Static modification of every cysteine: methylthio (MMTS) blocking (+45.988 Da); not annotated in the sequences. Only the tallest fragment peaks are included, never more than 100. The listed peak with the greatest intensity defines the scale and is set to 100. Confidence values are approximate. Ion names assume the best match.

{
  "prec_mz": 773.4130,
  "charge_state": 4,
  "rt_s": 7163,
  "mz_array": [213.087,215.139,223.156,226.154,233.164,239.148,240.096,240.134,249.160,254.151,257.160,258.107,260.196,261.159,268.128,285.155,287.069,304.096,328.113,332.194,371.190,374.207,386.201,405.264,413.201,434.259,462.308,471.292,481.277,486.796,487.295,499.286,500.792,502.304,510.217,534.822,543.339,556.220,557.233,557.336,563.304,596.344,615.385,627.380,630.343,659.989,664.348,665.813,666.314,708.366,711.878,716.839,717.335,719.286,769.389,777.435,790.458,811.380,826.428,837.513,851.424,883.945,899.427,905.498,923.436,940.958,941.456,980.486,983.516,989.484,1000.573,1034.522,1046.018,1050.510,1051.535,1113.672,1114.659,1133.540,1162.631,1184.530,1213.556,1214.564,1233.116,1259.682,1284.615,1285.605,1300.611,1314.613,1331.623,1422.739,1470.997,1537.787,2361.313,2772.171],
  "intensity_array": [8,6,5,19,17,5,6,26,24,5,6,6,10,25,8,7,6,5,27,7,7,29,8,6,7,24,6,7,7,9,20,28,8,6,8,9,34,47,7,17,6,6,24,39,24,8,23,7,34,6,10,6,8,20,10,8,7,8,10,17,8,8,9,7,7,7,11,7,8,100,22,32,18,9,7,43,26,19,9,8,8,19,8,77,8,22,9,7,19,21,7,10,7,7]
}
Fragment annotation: {"260.196": "y2", "434.259": "y4", "563.304": "y5", "664.348": "y6", "777.435": "y7", "905.498": "y8", "1034.522": "y9", "1162.631": "y10", "1259.682": "y11", "630.343": "y11^2", "1422.739": "y12", "711.878": "y12^2", "1537.787": "y13", "769.389": "y13^2", "940.958": "y16^2", "989.484": "y17^2", "659.989": "y17^3", "1046.018": "y18^2", "257.160": "b2", "386.201": "b3", "499.286": "b4", "627.380": "b5", "837.513": "b7", "1000.573": "b8", "500.792": "b8^2", "1113.672": "b9", "557.336": "b9^2", "980.486": "y17-H2O^2", "239.148": "b2-H2O", "240.134": "b2-NH3", "481.277": "b4-H2O", "826.428": "b14-NH3^2", "471.292": "a4", "213.087": "int. PD", "215.139": "int. LT", "226.154": "int. KP", "240.096": "int. QE-H2O", "258.107": "int. QE", "328.113": "int. PDD", "371.190": "int. QEL", "374.207": "int. PIY", "502.304": "int. KPIY", "556.220": "int. PDDLD", "719.286": "int. PDDLDY", "941.456": "y16^2+i"}
Candidates:
- KQELKPIYLPDDLDYPKEQLTESSIK - secure, 99%
Mods: none | Monoisotopic mass: 3089.6172 Da | Error: +1.8 ppm | Share of listed intensity explained: 61% | Bonds covered: 19 of 25 | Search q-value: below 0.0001 | Protein: DNA polymerase alpha catalytic subunit A (POL1, P13382) | Position in protein: 1403-1428 | Protein's organism: Saccharomyces cerevisiae | Order not fixed by the main ion series: K1-Q2, P6-I7, D11-L13, I25-K26

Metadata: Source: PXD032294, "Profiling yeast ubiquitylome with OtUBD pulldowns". Source organism: Saccharomyces cerevisiae. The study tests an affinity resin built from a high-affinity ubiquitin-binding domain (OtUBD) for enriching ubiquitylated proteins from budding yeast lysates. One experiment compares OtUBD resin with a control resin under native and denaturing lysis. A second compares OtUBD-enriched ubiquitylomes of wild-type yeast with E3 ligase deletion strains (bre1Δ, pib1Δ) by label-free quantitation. Conditions of this sample: material: whole cell lysate, affinity pulldown eluate; medium: YPD; time: mid-exponential phase. Protease: trypsin. The spectra were recorded on Q Exactive.